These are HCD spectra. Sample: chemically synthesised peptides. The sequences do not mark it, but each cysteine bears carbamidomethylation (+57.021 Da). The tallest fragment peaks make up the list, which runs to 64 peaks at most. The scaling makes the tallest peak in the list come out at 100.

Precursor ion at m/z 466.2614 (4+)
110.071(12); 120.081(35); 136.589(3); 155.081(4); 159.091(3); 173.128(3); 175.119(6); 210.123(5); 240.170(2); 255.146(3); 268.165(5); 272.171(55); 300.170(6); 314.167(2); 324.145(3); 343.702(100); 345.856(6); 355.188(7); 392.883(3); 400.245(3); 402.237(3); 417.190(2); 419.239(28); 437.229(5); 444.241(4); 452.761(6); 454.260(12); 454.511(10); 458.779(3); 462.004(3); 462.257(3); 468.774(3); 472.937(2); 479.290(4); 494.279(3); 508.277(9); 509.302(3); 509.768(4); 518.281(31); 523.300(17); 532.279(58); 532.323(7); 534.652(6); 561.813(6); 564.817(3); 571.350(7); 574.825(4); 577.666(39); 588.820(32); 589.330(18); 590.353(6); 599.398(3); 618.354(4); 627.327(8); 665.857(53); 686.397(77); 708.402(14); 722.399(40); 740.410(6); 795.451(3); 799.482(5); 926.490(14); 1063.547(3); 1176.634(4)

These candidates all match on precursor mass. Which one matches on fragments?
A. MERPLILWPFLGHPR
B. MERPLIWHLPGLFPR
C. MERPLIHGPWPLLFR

Final answer: B, MERPLIWHLPGLFPR. Matched fragment ions of the b and y series: 11 for A, 29 for B and 9 for C.

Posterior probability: 99%
Identified fragments: 110.07 is H immonium, 120.08 is F immonium, 136.59 is y2 2+, 155.08 is PG internal, 159.09 is W immonium, 175.12 is y1, 210.12 is y3 2+, 255.15 is y2-NH3, 268.17 is LPG internal, 272.17 is y2, 300.17 is IW internal, 314.17 is b5 2+, 324.15 is WH internal, 343.70 is y6 2+, 355.19 is b8 3+, 392.88 is b9 3+, 400.25 is y7 2+, 417.19 is b3, 419.24 is y3, 437.23 is IWH internal, 444.24 is b11 3+, 462.00 is p-NH3 4+, 462.26 is p-NH3 4+ iso1, 468.77 is y8 2+, 532.28 is b8 2+, 532.32 is y4, 534.65 is y13 3+, 561.81 is y9 2+, 577.67 is y14 3+, 588.82 is b9 2+, 618.35 is y10 2+, 627.33 is b5, 665.86 is b11 2+, 686.40 is y6, 722.40 is b12 2+, 740.41 is b6, 799.48 is y7, 926.49 is b7, 1063.55 is b8, 1176.63 is b9